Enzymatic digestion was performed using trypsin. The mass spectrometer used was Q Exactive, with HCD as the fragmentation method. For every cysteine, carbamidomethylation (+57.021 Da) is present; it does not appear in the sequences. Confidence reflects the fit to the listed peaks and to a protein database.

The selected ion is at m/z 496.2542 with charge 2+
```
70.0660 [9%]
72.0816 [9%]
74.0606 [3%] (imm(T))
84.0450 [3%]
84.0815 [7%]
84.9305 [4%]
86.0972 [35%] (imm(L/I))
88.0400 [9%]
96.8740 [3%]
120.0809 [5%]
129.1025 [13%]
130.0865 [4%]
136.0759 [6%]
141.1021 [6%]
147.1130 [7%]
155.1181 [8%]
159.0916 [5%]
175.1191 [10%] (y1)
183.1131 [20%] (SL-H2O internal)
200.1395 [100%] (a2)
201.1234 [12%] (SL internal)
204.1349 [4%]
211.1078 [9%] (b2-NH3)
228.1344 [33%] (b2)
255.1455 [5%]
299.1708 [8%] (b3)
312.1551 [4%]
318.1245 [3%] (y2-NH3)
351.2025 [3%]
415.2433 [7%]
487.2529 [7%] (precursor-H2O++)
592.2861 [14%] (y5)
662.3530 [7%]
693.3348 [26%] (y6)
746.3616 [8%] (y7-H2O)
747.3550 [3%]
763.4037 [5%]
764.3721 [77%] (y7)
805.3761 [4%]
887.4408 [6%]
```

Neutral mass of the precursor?
That works out to 990.494 Da: (m/z − 1.00728) × 2.

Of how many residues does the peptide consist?
A total of 9 residues.

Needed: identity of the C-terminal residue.
R, that is, arginine.

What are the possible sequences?
NIATGSLCR, very strong, 99%

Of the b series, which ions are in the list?
b2 and b3.

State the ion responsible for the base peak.
m/z 200.1395 is assigned as a2, that is, the first 2 residues (NI), charge 1+, minus CO.